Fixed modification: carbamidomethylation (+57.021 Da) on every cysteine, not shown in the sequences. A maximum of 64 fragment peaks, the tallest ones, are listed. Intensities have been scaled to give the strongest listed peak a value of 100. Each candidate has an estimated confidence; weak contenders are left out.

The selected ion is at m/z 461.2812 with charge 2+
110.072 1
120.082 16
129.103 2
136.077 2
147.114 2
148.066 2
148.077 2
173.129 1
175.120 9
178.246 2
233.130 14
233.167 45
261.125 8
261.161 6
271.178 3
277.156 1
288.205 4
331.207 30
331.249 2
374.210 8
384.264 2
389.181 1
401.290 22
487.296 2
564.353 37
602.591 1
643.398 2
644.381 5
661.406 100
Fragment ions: 120.08 = imm. F, 136.08 = imm. Y, 175.12 = y1, 233.13 = int(PY-CO), 233.17 = a2, 261.13 = int(PY), 261.16 = b2, 271.18 = y2-NH3, 277.16 = int(YL), 288.21 = y2, 331.21 = y5++, 374.21 = int(IPY), 384.26 = y3-NH3, 401.29 = y3, 487.30 = int(IPYL), 564.35 = y4, 644.38 = y5-NH3, 661.41 = y5
Peptide call: FIPYLIR (prob. 99%)
Modifications: none
Molecular formula: C47H72N10O9
Error: -0.6 ppm
Intensity explained: 95%
Bonds covered: 5 of 6
Observed mass: 920.548 Da

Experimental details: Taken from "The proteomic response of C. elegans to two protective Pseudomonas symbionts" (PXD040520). Sample species: Caenorhabditis elegans. The study asks how two protective Pseudomonas isolates from the natural C. elegans microbiota change the host proteome. Wild-type worms were raised on peptone-free medium plates with lawns of P. lurida MYb11, P. fluorescens MYb115 or the control E. coli OP50, and were harvested as young adults, with four biological replicates per diet. Recorded for this sample: material: whole body; genotype: wild type; treatment: Pseudomonas lurida MYb11; time: 12 h post L4 (young adult); medium: peptone-free medium plates. Proteolysis: trypsin. Spectra were acquired by HCD fragmentation; the instrument was Orbitrap Fusion Lumos.